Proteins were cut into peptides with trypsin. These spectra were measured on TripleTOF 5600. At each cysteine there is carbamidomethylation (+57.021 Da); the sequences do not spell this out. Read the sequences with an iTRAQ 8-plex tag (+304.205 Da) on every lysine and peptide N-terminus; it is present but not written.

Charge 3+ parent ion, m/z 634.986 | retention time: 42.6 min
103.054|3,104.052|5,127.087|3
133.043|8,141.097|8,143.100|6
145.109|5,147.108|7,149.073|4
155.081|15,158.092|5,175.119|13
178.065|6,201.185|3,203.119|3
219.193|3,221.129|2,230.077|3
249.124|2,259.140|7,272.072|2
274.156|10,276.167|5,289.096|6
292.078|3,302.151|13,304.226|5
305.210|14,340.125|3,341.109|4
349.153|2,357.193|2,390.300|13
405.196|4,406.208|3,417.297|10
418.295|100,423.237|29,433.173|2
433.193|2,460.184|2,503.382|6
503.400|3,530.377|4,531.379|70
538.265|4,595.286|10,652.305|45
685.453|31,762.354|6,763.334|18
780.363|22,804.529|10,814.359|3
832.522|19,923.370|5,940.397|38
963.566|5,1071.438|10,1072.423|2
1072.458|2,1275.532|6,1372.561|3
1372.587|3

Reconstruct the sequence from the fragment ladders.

The neutral mass is 1901.936 Da for the 3+ precursor at m/z 634.986.

Stepping through the y ions from the C-terminus, beginning from water plus a proton (19.018):
y1 175.119: +156.101 = R
y2 276.167: +101.048 = T
y3 423.237: +147.070 = F
y4 538.265: +115.028 = D
y5 595.286: +57.021 = G
y6 652.305: +57.019 = G
y7 780.363: +128.058 = Q
y8 940.397: +160.034 = C(+57.02)
y9 1071.438: +131.041 = M
y11 1275.532: +204.094 = a gap (could be F + G, in either order)
y12 1372.587: +97.055 = P
Last y -> MH+ (whole peptide): 530.36 = perhaps L/I + L/I, after taking off the terminal +304.21

b series | from N-terminus | start H+ (1.007):
b1 418.295: +417.288 = L/I with the terminal +304.21
b2 531.379: +113.084 = L/I
b4 685.453: +154.074 = a gap (could be G + P, in either order)
b5 832.522: +147.069 = F
b6 963.566: +131.044 = M

Joining the ladders at b 685.453 and y 1275.532: 57.03 = G

Match: IIPGFMCQGGDFTR, calculated mass 1901.943 Da. The steps do not tell L from I, so the letters chosen there are not shown by the ladders.

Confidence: 99%
Fragment ions:
418.295	b1
531.379	b2
652.305	y6
940.397	y8
685.453	b4
423.237	y3
780.363	y7
832.522	b5
763.334	y7-NH3
155.081	int PG
305.210	tag ion
175.119	y1
302.151	int PGF
390.300	a1
804.529	a5
1071.438	y9
595.286	y5
133.043	Imm-C(cam)
259.140	y2-NH3
289.096	int CQ
762.354	y7-H2O
1275.532	y11
503.382	a2
158.092	y1-NH3
104.052	Imm-M
276.167	y2
963.566	b6
923.370	y8-NH3
538.265	y4
1372.587	y12
203.119	y3-H2O++
406.208	y3-NH3
127.087	int PG-CO
230.077	int GGD
292.078	int MC
433.193	int PGFM
221.129	int FT-CO
249.124	int FT